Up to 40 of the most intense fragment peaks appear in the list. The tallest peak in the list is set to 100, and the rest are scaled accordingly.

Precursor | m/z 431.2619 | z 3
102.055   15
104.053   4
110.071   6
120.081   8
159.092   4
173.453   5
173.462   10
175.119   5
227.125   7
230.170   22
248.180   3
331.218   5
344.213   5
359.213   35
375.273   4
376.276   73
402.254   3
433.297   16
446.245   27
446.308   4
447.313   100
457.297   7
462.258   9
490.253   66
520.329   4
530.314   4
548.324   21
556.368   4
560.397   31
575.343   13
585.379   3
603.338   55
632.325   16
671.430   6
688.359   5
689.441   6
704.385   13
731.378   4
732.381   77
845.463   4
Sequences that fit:
  [TMT6plex]-EMLELAK[TMT6plex]	0.99
Calculated mass: 1290.7623 Da
Precursor mass error: +1.2 ppm
Source protein: 26S proteasome non-ATPase regulatory subunit 14 (PSMD14, O00487)
Location: 247-253
Order taken from the database: none
Assigned peaks:
- 447.313: y2
- 732.381: b4
- 376.276: y1
- 490.253: b2
- 603.338: b3
- 359.213: b1
- 560.397: y3
- 230.170: cleaved tag
- 102.055: immonium E
- 704.385: a4
- 575.343: a3
- 462.258: a2
- 671.430: y4-H2O
- 689.441: y4
- 331.218: a1
- 104.053: immonium M
- 845.463: b5

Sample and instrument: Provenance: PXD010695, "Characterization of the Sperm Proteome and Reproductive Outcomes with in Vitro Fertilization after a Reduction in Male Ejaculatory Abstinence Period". Organism(s): Homo sapiens. Conditions of this sample: material: sperm from semen; clinical group: normal. Digestion enzyme: trypsin. Instrument and fragmentation method: Orbitrap Fusion, HCD.